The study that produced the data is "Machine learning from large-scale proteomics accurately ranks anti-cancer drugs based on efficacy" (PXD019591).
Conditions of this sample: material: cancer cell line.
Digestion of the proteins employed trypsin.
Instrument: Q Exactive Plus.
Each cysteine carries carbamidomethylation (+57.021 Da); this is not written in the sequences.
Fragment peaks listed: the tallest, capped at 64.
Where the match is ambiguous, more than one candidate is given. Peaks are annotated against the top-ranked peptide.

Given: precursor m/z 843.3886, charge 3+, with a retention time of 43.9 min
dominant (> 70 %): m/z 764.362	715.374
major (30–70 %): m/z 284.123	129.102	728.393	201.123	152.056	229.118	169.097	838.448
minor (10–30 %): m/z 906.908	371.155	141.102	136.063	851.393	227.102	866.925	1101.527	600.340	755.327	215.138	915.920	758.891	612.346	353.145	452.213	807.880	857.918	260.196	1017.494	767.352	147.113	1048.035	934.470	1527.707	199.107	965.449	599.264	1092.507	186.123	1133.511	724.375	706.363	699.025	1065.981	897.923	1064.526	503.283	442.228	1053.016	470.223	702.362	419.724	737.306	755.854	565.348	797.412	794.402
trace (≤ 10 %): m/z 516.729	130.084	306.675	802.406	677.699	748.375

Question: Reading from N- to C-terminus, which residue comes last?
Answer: It is lysine (K).

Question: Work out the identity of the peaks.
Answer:
129.102: y1-H2O
130.084: y1-NH3
141.102: internal-PA-CO
147.113: y1
169.097: internal-PA
199.107: internal-EP-CO
201.123: a2
215.138: internal-IT
227.102: internal-EP
229.118: b2
260.196: y2
284.123: internal-PAD
371.155: internal-PADS
470.223: internal-PADSV
503.283: y4
516.729: y8 2+
599.264: b6
715.374: y13-H3PO4 2+
728.393: y6
755.854: y13-NH3 2+
758.891: y14-H3PO4 2+
764.362: y13 2+
767.352: y21 3+
797.412: y7-H3PO4
802.406: y15-H3PO4 2+
807.880: y14 2+
851.393: y15 2+
866.925: y16-H3PO4 2+
906.908: y16-H2O 2+
915.920: y16 2+
934.470: y8-H3PO4
965.449: y17 2+
1017.494: y19-H3PO4 2+
1053.016: y20-H3PO4 2+
1101.527: y21-H3PO4 2+
1133.511: y9
1527.707: y13

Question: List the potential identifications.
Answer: VEPADSVESSPPSITHS[Phospho]PQNELK 99%